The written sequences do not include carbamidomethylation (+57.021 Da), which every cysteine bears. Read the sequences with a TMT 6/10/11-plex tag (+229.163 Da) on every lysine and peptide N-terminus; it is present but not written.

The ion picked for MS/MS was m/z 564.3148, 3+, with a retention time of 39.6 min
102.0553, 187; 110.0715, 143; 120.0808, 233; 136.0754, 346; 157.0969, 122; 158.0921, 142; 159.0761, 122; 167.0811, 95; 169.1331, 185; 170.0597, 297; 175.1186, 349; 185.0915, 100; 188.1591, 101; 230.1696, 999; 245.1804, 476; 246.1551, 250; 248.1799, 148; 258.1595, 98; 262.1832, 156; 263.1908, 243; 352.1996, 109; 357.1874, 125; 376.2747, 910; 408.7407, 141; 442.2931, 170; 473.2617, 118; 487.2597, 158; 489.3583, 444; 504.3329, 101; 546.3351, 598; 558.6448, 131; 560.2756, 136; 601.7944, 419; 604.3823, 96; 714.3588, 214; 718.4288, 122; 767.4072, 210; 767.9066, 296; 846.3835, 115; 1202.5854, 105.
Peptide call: ERESLENDLK, very strong, 99%
Monoisotopic mass: 1689.9303 Da
Precursor mass error: -4.6 ppm
Matched intensity: 47%
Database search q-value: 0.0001
Protein's organism: Mus musculus
Observed mass: 1689.923 Da
Residues the ladder does not order: E1-R2, E3-E6
Assigned peaks: 230.1696: cleaved tag, 376.2747: y1, 245.1804: y2++, 489.3583: y2, 601.7944: b8++, 714.3588: b4-NH3, 102.0553: Imm-E, 487.2597: b6++, 558.6448: parent-NH3+++, 357.1874: b4-H2O++, 718.4288: y4, 1202.5854: b8, 258.1595: b2++, 604.3823: y3

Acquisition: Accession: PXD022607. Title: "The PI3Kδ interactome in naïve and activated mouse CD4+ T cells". In terms of species, the sample is from Mus musculus. Recorded for this sample: material: CD4+ T cell blasts; extract: streptavidin affinity purification; mixed: p110δ-AviTag vs control pull-down, unstimulated vs TCR-stimulated. Cleavage enzyme: trypsin. Spectra were acquired by HCD fragmentation; the instrument was Q Exactive Plus.